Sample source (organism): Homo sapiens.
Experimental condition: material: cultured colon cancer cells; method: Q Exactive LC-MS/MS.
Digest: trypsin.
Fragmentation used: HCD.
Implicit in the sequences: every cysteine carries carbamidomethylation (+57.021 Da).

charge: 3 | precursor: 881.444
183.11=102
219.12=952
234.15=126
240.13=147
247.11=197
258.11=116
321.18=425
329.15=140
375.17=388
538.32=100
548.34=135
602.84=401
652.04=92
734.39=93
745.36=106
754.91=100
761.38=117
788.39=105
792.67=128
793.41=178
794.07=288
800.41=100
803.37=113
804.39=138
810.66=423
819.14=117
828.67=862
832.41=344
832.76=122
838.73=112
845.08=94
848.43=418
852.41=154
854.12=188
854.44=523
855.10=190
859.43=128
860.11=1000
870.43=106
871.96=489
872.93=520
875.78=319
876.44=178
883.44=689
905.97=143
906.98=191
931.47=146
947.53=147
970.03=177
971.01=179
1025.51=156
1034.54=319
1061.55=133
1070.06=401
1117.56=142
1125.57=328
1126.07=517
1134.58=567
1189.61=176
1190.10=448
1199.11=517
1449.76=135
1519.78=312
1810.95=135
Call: M(+15.99)VQEAEKYKAEDEKQRDKVSSK
Confidence: very strong, 99%
Chemical formula: C110H184N32O41S
Explained intensity: 48%
Backbone bonds with an ion: 13 of 21
Protein: Heat shock cognate 71 kDa protein (HSPA8, P11142)
Location: 518-539
Protein's organism: Homo sapiens
Measured neutral mass: 2641.310 Da
Stretches of unproven order: M1-V2, Y8-K9, A10-D12, Q15-D17, K18-V19, S21-K22
Fragment matches: [(234.15, "y_2 +SK"), (321.18, "y_3 +S"), (548.34, "y_5 +KV"), (947.53, "y_8 +QRD"), (538.32, "y_9^2 +K"), (602.84, "y_10^2 +E"), (1519.78, "y_13 +AED"), (1810.95, "y_15 +YK"), (905.97, "y_15^2"), (970.03, "y_16^2 +K"), (1034.54, "y_17^2 +E"), (1070.06, "y_18^2 +A"), (1134.58, "y_19^2 +E"), (247.11, "b_2 +M(+15.99)V"), (375.17, "b_3 +Q"), (1061.55, "y_18-NH3^2"), (1125.57, "y_19-H2O^2"), (1126.07, "y_19-NH3^2"), (1189.61, "y_20-H2O^2"), (1190.10, "y_20-NH3^2"), (183.11, "b_2-CH4SO"), (219.12, "a_2"), (860.11, "precursor-CH4SO^3"), (875.78, "precursor-NH3^3"), (258.11, "int QE"), (329.15, "int QEA")]